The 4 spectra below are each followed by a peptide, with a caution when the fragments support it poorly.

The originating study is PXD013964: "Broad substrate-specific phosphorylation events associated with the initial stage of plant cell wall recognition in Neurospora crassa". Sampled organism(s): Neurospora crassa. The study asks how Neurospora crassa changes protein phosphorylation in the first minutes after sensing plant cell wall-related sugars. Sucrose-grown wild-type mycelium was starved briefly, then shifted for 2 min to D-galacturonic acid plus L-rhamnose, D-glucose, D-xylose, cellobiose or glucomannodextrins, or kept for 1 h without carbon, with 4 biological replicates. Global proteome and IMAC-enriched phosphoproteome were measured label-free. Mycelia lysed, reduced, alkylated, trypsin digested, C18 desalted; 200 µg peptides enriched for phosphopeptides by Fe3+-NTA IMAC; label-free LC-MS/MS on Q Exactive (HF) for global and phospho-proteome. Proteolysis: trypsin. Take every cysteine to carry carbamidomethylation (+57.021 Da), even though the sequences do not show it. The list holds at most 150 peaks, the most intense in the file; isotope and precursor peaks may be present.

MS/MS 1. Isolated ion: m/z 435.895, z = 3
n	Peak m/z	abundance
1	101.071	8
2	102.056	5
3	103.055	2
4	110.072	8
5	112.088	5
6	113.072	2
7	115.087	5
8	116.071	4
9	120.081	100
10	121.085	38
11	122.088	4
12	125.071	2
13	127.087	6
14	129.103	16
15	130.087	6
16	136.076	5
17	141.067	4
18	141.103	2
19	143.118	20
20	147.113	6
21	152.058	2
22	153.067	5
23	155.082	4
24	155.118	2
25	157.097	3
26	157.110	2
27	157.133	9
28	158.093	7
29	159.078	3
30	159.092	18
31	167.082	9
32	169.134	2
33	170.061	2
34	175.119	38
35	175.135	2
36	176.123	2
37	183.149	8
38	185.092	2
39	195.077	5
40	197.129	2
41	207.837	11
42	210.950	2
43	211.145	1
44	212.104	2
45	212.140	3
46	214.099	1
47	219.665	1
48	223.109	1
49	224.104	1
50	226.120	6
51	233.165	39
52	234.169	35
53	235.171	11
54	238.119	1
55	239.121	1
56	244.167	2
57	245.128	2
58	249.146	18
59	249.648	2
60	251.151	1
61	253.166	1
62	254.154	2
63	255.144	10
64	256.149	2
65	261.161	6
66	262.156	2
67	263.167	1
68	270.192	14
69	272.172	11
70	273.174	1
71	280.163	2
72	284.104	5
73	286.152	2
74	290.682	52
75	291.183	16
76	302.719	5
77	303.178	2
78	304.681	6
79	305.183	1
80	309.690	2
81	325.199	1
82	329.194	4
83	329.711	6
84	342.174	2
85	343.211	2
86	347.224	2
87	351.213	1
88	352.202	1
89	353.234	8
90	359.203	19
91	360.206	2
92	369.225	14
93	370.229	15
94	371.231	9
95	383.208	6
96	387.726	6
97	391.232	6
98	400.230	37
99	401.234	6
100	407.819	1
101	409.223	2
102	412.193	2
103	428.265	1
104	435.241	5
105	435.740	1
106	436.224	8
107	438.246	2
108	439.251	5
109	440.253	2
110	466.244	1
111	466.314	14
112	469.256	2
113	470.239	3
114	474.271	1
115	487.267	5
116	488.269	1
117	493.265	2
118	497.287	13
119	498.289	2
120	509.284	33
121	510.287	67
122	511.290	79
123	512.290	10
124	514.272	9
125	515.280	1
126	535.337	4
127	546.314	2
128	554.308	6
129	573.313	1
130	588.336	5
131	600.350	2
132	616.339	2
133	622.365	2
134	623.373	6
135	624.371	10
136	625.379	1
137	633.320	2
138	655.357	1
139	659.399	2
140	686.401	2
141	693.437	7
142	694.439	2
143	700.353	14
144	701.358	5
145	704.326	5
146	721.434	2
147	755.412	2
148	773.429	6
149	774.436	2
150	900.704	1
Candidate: RLT(ph)ISTGPGAPR
Est. probability: 60%
Could also be: RLTIS(ph)TGPGAPR (confidence 30%); RLTIST(ph)GPGAPR (confidence 10%)
Observed mass: 1304.663 Da
Annotated peaks (best match): 112.088 -> R-NH3 immonium, 127.087 -> b(2)-NH3++, 157.110 -> y(1)-H2O, 158.093 -> y(1)-NH3, 175.119 -> y(1), 176.123 -> y(1) iso1, 249.146 -> y(5)++, 249.648 -> y(5)++ iso1, 253.166 -> b(2)-NH3, 255.144 -> y(2)-NH3, 256.149 -> y(2)-NH3 iso1, 270.192 -> b(2), 272.172 -> y(2), 273.174 -> y(2) iso1, 325.199 -> y(3)-H2O, 343.211 -> y(3), 353.234 -> b(3)-H3PO4, 383.208 -> y(4)-NH3, 400.230 -> y(4), 401.234 -> y(4) iso1, 466.314 -> b(4)-H3PO4, 497.287 -> y(5), 498.289 -> y(5) iso1, 554.308 -> y(6), 633.320 -> b(5)-H2O, 655.357 -> y(7)

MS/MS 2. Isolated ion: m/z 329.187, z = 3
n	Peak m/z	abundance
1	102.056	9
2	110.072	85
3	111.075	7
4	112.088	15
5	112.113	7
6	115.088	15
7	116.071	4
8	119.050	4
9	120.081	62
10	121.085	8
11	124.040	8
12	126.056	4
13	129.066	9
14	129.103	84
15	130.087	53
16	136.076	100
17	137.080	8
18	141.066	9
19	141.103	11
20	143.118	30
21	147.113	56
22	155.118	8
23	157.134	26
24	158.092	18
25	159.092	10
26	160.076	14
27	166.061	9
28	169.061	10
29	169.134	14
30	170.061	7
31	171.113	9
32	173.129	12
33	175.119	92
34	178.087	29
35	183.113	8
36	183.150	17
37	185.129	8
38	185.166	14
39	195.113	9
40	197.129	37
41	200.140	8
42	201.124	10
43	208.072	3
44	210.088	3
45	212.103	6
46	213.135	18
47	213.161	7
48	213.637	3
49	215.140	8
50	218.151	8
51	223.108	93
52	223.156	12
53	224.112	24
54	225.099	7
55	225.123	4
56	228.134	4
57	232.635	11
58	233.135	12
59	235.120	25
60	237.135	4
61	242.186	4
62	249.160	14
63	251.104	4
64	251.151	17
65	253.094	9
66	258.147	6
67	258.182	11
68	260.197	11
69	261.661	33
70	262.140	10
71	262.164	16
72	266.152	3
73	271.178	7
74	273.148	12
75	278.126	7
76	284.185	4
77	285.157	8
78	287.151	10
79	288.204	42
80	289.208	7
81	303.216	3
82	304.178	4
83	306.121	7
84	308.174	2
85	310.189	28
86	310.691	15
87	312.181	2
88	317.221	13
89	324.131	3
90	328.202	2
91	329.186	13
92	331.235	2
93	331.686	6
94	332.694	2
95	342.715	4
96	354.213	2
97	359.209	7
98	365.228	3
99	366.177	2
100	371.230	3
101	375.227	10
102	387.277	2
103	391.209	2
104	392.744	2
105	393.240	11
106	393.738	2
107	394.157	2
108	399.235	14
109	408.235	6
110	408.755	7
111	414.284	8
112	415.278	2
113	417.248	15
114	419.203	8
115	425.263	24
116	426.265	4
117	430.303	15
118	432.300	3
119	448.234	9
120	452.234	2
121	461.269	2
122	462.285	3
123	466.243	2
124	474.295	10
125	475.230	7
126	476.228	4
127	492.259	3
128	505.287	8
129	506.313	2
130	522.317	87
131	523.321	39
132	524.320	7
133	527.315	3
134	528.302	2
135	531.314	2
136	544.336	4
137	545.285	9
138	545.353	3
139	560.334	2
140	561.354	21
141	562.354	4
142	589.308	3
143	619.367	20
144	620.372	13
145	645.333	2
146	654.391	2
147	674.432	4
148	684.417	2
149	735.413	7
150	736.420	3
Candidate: M(ox)LASHLGIK
Est. probability: 90%
Could also be: none in contention
Modifications: oxidation on M1
Monoisotopic mass: 984.5426 Da
Bonds covered: 6 of 8
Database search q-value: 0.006
Observed mass: 984.539 Da
Annotated peaks: 110.072 -> H immonium, 111.075 -> H immonium iso1, 129.103 -> y(1)-H2O, 130.087 -> y(1)-NH3, 147.113 -> y(1), 197.129 -> b(2)-CH4SO, 233.135 -> a(2), 242.186 -> y(2)-H2O, 260.197 -> y(2), 284.185 -> y(5)++, 317.221 -> y(3), 329.186 -> p+++, 354.213 -> y(7)-H2O++, 430.303 -> y(4), 492.259 -> b(5)-CH4SO, 654.391 -> y(6)

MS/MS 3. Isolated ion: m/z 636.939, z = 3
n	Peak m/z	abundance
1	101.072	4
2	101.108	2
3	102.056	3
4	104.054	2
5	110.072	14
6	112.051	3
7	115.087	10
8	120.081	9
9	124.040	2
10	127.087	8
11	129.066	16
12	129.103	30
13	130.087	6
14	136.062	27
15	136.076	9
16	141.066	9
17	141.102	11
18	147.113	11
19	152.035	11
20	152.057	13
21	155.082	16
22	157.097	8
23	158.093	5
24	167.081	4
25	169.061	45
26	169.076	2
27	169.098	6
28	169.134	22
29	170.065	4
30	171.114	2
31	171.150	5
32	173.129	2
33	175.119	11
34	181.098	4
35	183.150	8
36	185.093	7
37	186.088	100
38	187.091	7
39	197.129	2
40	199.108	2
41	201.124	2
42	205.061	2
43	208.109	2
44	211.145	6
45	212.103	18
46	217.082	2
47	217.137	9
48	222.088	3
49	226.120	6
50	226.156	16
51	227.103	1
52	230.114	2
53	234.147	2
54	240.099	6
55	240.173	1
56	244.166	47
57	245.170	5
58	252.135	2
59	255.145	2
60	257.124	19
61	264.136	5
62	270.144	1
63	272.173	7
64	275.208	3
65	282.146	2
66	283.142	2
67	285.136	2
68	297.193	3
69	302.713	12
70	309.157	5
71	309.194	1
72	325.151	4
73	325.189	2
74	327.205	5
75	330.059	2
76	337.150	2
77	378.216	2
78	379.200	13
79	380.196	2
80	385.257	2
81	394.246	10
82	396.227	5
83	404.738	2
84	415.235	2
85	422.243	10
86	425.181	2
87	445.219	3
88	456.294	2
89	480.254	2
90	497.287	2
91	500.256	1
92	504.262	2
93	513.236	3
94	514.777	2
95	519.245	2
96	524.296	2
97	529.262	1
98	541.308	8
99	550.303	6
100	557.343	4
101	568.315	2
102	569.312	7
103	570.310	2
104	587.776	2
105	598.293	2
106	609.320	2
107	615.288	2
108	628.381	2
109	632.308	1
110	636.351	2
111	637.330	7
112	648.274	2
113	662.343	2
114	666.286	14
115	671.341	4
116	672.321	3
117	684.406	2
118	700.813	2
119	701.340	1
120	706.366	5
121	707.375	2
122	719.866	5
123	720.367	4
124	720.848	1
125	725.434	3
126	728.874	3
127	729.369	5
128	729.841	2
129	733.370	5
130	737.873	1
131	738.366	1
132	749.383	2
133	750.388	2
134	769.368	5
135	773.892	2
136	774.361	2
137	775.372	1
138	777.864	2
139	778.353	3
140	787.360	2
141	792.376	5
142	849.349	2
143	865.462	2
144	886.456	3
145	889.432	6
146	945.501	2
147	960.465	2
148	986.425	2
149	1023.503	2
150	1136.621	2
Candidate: GQAPGGPIFHNS(ph)PGST(ph)PK
Est. probability: 80%
Could also be: GQAPGGPIFHNS(ph)PGS(ph)TPK (confidence 10%)
Observed mass: 1907.795 Da
Annotated peaks (best match): 101.072 -> Q immonium, 101.108 -> K immonium, 110.072 -> H immonium, 120.081 -> F immonium, 129.103 -> y(1)-H2O, 130.087 -> y(1)-NH3, 147.113 -> y(1), 158.093 -> a(2), 169.061 -> b(2)-NH3, 186.088 -> b(2), 187.091 -> b(2) iso1, 212.103 -> internal-PGG, 226.120 -> internal-APG, 226.156 -> y(2)-H2O, 240.099 -> b(3)-NH3, 244.166 -> y(2), 245.170 -> y(2) iso1, 257.124 -> b(3), 283.142 -> internal-APGG, 309.157 -> internal-PGGP, 325.189 -> internal-GGPI, 327.205 -> y(3)-H3PO4, 337.150 -> b(4)-NH3, 415.235 -> internal-GPIF, 422.243 -> internal-PGGPI, 425.181 -> y(3), 568.315 -> y(6)-H3PO4, 569.312 -> internal-PGGPIF, 570.310 -> internal-PGGPIF iso1, 648.274 -> y(6)-H2O, 666.286 -> y(6), 777.864 -> y(15)-H3PO4++, 849.349 -> y(8)-H3PO4

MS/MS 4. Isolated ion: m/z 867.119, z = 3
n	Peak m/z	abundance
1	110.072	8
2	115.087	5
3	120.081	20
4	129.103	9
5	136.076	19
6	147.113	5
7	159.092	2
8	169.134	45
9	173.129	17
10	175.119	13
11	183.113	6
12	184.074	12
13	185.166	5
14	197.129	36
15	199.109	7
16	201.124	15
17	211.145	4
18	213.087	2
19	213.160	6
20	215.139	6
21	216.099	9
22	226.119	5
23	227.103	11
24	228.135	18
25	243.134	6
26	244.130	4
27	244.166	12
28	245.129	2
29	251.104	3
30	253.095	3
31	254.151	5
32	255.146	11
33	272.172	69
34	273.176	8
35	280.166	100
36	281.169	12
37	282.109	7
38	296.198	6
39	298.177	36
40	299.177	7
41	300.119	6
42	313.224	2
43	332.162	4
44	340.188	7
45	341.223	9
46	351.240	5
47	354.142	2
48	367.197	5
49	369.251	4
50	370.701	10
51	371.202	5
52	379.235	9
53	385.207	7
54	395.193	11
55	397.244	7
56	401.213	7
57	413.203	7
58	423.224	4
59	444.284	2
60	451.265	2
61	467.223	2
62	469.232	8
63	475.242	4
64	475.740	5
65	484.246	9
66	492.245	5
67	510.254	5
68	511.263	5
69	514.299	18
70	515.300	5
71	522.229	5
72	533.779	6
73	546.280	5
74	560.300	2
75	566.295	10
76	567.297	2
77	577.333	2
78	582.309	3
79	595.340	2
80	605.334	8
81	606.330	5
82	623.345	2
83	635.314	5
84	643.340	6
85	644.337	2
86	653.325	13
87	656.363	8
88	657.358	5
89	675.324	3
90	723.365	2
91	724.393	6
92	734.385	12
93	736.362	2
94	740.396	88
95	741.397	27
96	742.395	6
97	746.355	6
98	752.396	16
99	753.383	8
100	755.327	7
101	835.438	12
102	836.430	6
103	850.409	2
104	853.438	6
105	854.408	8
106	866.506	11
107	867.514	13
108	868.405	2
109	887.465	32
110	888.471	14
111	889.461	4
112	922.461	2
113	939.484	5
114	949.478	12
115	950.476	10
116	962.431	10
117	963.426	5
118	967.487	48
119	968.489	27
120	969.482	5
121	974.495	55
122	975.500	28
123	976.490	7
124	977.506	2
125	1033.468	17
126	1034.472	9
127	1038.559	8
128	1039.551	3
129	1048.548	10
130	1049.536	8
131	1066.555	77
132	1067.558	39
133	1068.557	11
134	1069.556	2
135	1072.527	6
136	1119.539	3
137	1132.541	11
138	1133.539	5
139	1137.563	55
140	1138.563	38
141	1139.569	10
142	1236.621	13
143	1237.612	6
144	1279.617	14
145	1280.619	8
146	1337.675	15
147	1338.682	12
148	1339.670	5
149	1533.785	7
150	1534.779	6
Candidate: VLTHDSVTNVPVTVYSFPELEPR
Est. probability: 99%
Could also be: none in contention
Modifications: none
Monoisotopic mass: 2598.3330 Da
Bonds covered: 20 of 22
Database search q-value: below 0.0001
Observed mass: 2598.335 Da
Annotated peaks: 110.072 -> H immonium, 120.081 -> F immonium, 136.076 -> Y immonium, 169.134 -> internal-VP-CO, 173.129 -> internal-VT-CO, 175.119 -> y(1), 183.113 -> internal-VT-H2O, 185.166 -> a(2), 197.129 -> internal-VP, 199.109 -> internal-PE-CO, 201.124 -> internal-VT, 213.160 -> b(2), 215.139 -> internal-LT, 216.099 -> internal-TN, 227.103 -> internal-PE, 243.134 -> internal-EL, 245.129 -> internal-FP, 251.104 -> internal-YS, 253.095 -> internal-HD, 255.146 -> y(2)-NH3, 272.172 -> y(2), 273.176 -> y(2) iso1, 280.166 -> internal-PVT-H2O, 281.169 -> internal-PVT-H2O iso1, 296.198 -> b(3)-H2O, 298.177 -> internal-PVT, 299.177 -> internal-PVT iso1, 332.162 -> internal-SFP, 340.188 -> internal-PEL, 354.142 -> internal-THD, 370.701 -> y(6)++, 371.202 -> y(6)++ iso1, 397.244 -> internal-VPVT, 401.213 -> y(3), 451.265 -> b(4), 467.223 -> internal-LTHD, 469.232 -> internal-PELE, 475.242 -> b(9)-H2O++, 475.740 -> b(9)-H2O++ iso1, 484.246 -> b(9)++, 514.299 -> y(4), 515.300 -> y(4) iso1, 533.779 -> b(10)++, 566.295 -> b(5), 567.297 -> b(5) iso1, 582.309 -> b(11)++, 635.314 -> b(6)-H2O, 643.340 -> y(5), 653.325 -> b(6), 723.365 -> y(6)-NH3, 734.385 -> b(7)-H2O, 740.396 -> y(6), 741.397 -> y(6) iso1, 742.395 -> y(6) iso2, 752.396 -> b(7), 835.438 -> b(8)-H2O, 853.438 -> b(8), 887.465 -> y(7), 888.471 -> y(7) iso1, 939.484 -> a(9), 949.478 -> b(9)-H2O, 950.476 -> b(9)-H2O iso1, 967.487 -> b(9), 968.489 -> b(9) iso1, 974.495 -> y(8), 975.500 -> y(8) iso1, 1038.559 -> a(10), 1048.548 -> b(10)-H2O, 1049.536 -> b(10)-NH3, 1066.555 -> b(10), 1067.558 -> b(10) iso1, 1068.557 -> b(10) iso2, 1069.556 -> b(10) iso3, 1119.539 -> y(9)-H2O, 1137.563 -> y(9), 1138.563 -> y(9) iso1, 1139.569 -> y(9) iso2, 1236.621 -> y(10), 1337.675 -> y(11), 1338.682 -> y(11) iso1, 1533.785 -> y(13), 1534.779 -> y(13) iso1